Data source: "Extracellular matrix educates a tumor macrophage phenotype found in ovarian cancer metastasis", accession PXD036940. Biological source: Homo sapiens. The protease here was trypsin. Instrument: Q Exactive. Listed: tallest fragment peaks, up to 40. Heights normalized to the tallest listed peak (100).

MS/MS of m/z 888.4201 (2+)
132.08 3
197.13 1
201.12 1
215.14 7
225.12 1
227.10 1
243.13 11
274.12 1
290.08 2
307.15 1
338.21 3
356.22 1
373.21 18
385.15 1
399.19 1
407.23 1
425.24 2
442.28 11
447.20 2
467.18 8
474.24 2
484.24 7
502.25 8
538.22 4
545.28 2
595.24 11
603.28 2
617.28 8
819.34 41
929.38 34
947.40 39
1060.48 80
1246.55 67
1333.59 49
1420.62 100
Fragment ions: 201.12 internal LS, 215.14 a2, 225.12 b2-H2O, 227.10 internal EP, 243.13 b2, 274.12 internal SW, 338.21 b3-H2O, 356.22 b3, 373.21 y3, 425.24 b4-H2O, 474.24 internal LSSW, 484.24 y4-H2O, 502.25 y4, 617.28 y5, 819.34 y7, 929.38 y8-H2O, 947.40 y8, 1060.48 y9, 1246.55 y10, 1333.59 y11, 1420.62 y12
Peptide candidates:
  ELLSSWLQSDDEPEK - 99%
Theoretical neutral mass: 1774.8261 Da
Error: -0.3 ppm
Explained intensity: 90%
Backbone bonds with an ion: 10 of 14
Measured neutral mass: 1774.826 Da